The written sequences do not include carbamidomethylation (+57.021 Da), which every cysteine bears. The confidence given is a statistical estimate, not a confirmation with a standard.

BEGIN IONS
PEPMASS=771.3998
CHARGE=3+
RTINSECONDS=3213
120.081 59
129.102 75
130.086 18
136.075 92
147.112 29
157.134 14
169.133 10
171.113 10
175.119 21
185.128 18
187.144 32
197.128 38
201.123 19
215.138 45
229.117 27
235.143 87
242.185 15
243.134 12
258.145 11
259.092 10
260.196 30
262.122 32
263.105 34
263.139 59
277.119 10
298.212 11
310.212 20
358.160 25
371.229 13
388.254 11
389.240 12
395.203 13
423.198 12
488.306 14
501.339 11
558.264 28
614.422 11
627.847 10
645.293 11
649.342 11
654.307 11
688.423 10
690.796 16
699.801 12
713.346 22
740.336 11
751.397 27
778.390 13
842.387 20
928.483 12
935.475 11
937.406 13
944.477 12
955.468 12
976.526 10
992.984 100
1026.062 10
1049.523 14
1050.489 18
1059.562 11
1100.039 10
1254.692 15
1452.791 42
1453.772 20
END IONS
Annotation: 147.11 -> y1 +K, 260.20 -> y2 +L, 389.24 -> y3 +E, 488.31 -> y4 +V, 688.42 -> y6 +TV, 935.48 -> y8 +SC, 992.98 -> y16^2+, 1049.52 -> y17^2+ +I, 215.14 -> b2 +LT, 129.10 -> y1-H2O, 130.09 -> y1-NH3, 242.19 -> y2-H2O, 371.23 -> y3-H2O, 197.13 -> b2-H2O, 310.21 -> b3-H2O, 187.14 -> a2, 120.08 -> imm(F), 136.08 -> imm(Y)
Top candidate: LTIPYFRDEELSCTVVELK
Posterior probability: 0.99
Chemical formula: C104H166N24O33S | Calculated monoisotopic mass: 2311.1770 Da | Precursor error: +0.3 ppm | Bonds covered: 8 of 18 | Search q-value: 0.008 | Termini: one end was not made by the enzyme | Residues the ladder does not order: L1-T2, P4-L11, S12-C13, T14-V15

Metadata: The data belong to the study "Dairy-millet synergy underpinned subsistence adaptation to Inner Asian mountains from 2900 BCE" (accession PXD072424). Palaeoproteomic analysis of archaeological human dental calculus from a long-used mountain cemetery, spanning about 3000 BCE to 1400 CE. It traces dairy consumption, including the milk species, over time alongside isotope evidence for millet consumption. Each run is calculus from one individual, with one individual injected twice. Conditions of this sample: organism: Homo sapiens; material: dental calculus; extract: EDTA demineralization, FASP tryptic digest. Proteolytic enzyme: trypsin. Instrument | Q Exactive HF.